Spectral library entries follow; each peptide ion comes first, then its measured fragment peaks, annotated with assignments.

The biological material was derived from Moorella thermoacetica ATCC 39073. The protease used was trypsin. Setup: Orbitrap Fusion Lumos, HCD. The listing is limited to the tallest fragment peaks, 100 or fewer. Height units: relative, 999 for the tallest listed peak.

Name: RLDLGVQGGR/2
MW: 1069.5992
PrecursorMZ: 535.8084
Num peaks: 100
110.071 181
112.087 36 R-NH3 immonium
120.081 115
129.102 333
130.065 42
130.087 158
130.097 35
133.043 36
136.076 192
141.102 43
143.082 34
143.118 63
147.113 256
156.113 119
157.109 49 y(1)-H2O
157.133 105
158.093 176 y(1)-NH3
169.098 39
169.134 60
171.113 90
171.149 61
175.102 45
175.119 999 y(1)
178.247 207
183.150 59
185.128 45
185.165 62
197.129 43
199.144 53
201.123 80
204.135 102
215.139 248
219.080 60
219.149 225
221.104 127
226.154 39
227.103 45
228.170 35
242.151 113
243.134 117
244.166 36
246.182 61
247.144 203
248.077 36
248.147 248
249.099 270
249.161 35
251.151 75
255.147 51
271.177 494
273.121 35
288.204 81
289.085 34
293.116 53
294.181 106
299.063 135
310.175 47
314.171 86
315.174 153
336.155 119
361.230 90
365.220 50
371.247 63
385.221 136 b(3)
389.218 52
392.130 40
404.146 59
405.190 35
415.036 50
422.156 57
422.214 100
493.323 48
501.295 36
502.303 40
517.248 33
517.334 51
518.206 43
518.319 408
526.271 54
527.296 284 prec-NH3^2
555.327 40 b(5)
583.295 33
663.350 48
664.354 82
678.282 35
686.393 157 y(7)
705.344 35
722.378 193
755.312 38
769.353 35
782.452 46 b(7)
786.452 64
801.426 60 y(8)
821.449 63 b(8)-H2O
839.473 34 b(8)
885.518 76
895.492 37
896.491 63 b(9)
914.513 71 y(9)
1011.581 33
Match confidence: near certain

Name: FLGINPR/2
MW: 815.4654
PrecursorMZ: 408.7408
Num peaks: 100
110.072 51
120.081 327 F immonium
127.087 28
129.102 86
130.065 21
130.087 61
131.119 14
136.076 115
141.103 19
143.118 39
147.113 99
155.082 23
155.118 14
157.134 24
158.093 44 y(1)-NH3
159.092 43
169.097 15
169.134 19
170.060 25
171.113 40
173.129 25
175.119 147 y(1)
178.239 37
178.258 15
181.097 53
183.113 131
183.149 30
185.165 19
187.144 14
197.129 22
201.124 401
209.092 52
215.114 33
216.102 17
217.137 24
223.181 24
229.002 35
229.118 148
232.141 23
233.165 333 a(2)
233.192 13
240.134 17
242.150 27
246.156 14
249.160 53
250.155 17 y(4)^2
255.145 152 y(2)-NH3
260.197 26
261.159 49 b(2)
271.027 28
272.138 13
272.171 83 y(2)
285.157 14 GIN internal
289.163 13
294.184 15
295.173 32
318.183 22 b(3)
328.194 28
329.192 22
333.192 26
335.208 19 y(6)^2
338.135 56
338.181 16
344.160 96
345.224 33
351.166 14
353.218 13
360.193 17
363.673 22
364.855 32
369.188 60 y(3)-NH3
373.526 48
379.530 47
380.231 18
386.217 41 y(3)
388.201 28
394.205 31
399.667 36
402.246 76
403.213 20
416.262 89
417.265 91
429.250 30
457.245 128
469.737 19
487.299 227
488.302 316
499.300 42 y(4)
501.310 30
532.258 40
537.284 13
539.295 25 y(5)-NH3
556.320 999 y(5)
586.366 102
587.371 229
603.307 17
611.303 14
632.349 16
655.323 32
669.403 192 y(6)
Match confidence: near certain